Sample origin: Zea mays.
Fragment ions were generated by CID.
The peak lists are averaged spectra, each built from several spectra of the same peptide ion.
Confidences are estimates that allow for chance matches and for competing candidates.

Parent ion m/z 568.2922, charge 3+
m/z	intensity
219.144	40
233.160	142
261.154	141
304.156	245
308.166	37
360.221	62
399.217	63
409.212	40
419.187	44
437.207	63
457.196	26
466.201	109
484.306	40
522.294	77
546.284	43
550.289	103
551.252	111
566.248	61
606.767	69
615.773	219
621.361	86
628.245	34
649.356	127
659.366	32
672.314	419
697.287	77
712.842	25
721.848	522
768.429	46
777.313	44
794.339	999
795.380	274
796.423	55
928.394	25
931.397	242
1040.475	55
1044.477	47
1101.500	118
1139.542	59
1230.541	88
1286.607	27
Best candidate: IFVIEGLHPMFDER - near certain, 99%
PTMs: none; Formula: C79H119N19O21S; Calculated mass: 1701.8549 Da; Share of listed intensity explained: 83%; Cleavages seen: 12 of 13; Residues whose order the peaks leave open: E13-R14
Fragment ions:
y6+	794.339
y12++	721.848
y11++	672.314
y13++	795.380
y2+	304.156
y7+	931.397
y10++	615.773
a2+	233.160
b2+	261.154
y9+	1101.500
y9++	551.252
y7++	466.201
y10+	1230.541
y5+	697.287
y10-H2O++	606.767
VIEG internal	399.217
EGLH internal	437.207
b3+	360.221
y4+	566.248
y8+	1044.477
y6-NH3+	777.313
y3+	419.187
GLH internal	308.166
b6+	659.366
y7-H2O++	457.196
y12-H2O++	712.842